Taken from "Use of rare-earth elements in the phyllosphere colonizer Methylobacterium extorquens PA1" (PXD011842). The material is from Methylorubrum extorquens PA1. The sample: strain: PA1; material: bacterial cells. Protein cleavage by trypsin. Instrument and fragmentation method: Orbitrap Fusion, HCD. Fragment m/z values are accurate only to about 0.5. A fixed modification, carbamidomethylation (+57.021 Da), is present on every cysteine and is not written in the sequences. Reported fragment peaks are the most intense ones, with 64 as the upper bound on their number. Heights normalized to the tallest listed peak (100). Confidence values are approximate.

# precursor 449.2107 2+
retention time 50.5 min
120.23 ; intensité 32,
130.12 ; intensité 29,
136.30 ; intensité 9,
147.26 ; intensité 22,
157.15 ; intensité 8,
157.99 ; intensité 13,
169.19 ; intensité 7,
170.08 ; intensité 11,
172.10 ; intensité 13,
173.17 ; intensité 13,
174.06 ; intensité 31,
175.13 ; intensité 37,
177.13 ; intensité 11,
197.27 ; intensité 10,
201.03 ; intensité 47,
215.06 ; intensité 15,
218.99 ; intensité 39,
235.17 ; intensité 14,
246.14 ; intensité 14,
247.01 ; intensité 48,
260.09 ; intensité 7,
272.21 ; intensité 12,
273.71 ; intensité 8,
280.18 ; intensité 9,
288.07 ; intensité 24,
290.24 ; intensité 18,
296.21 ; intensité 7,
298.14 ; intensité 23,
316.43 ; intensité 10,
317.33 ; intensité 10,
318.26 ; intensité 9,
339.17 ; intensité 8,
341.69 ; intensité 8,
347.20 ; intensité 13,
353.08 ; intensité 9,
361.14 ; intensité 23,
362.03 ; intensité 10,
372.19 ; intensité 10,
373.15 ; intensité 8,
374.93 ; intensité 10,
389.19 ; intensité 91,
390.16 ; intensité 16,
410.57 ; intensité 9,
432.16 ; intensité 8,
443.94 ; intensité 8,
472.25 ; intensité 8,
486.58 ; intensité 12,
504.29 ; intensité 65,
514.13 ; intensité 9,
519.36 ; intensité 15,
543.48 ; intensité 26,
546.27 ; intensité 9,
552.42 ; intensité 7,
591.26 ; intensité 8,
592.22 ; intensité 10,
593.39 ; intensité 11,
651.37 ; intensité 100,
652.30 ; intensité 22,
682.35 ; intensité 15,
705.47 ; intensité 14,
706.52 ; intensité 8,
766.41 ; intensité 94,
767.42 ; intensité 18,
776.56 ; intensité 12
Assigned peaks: 175.13 y1, 288.07 y2, 389.19 y3, 504.29 y4, 651.37 y5, 766.41 y6, 247.01 b2, 157.15 y1-18, 372.19 y3-17, 592.22 b5-18, 218.99 a2, 120.23 Imm-F, 390.16 y3+i, 652.30 y5+i, 767.42 y6+i
Likeliest peptide: MDFDTLR (99%)
Precursor error: +0.7 ppm | Bond coverage: 6 of 6 | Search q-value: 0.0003 | Protein match: NADH-quinone oxidoreductase subunit F (nuoF, A0AAX3WMA2) | Protein positions: 303-309 | Species: Methylorubrum extorquens | Residues the ladder does not order: none